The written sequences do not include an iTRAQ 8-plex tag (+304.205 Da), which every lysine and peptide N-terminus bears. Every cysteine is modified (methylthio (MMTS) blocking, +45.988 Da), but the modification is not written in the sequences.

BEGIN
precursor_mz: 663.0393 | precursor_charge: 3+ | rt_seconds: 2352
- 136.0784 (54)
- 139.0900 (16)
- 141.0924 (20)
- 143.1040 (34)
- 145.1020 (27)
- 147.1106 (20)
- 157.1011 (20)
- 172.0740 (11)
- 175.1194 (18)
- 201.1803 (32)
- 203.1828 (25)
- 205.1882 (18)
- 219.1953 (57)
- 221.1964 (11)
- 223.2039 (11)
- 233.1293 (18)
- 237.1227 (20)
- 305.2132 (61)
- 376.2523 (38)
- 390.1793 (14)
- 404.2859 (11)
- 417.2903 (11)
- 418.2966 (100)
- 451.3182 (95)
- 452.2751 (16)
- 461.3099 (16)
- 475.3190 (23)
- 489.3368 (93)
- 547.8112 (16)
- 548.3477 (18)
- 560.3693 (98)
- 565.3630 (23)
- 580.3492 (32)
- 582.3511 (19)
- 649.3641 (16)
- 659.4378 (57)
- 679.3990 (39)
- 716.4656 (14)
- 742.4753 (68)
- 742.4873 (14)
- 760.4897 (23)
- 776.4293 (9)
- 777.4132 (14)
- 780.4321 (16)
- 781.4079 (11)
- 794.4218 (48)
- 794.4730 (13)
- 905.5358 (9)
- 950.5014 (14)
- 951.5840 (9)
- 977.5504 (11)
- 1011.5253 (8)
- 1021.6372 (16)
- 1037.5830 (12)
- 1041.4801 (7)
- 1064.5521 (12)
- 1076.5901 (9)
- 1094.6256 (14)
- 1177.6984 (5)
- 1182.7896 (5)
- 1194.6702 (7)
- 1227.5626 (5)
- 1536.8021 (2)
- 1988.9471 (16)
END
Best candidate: LAAVTYNGVDNNK
Confidence in the match: 99%
Mods: only the fixed ones; Precursor mass error: -1.8 ppm; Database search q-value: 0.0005; Observed mass: 1986.096 Da; Stretches of unproven order: none
Matched peaks: 136.08: Y immonium, 305.21: intact tag, 418.30: b(1), 451.32: y(1), 489.34: b(2), 560.37: b(3), 565.36: y(2), 659.44: b(4), 679.40: y(3), 742.48: b(5)-H2O, 760.49: b(5), 776.43: y(4)-H2O, 777.41: y(4)-NH3, 794.42: y(4), 905.54: b(6)-H2O, 1037.58: b(7), 1064.55: y(7), 1076.59: b(8)-H2O, 1094.63: b(8), 1536.80: b(12)

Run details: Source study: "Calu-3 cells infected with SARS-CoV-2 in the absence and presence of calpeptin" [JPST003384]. Species sampled: Homo sapiens. Recorded for this sample: strain: Calu-3; material: cells. Cleaved with trypsin. Instrument: TripleTOF 5600.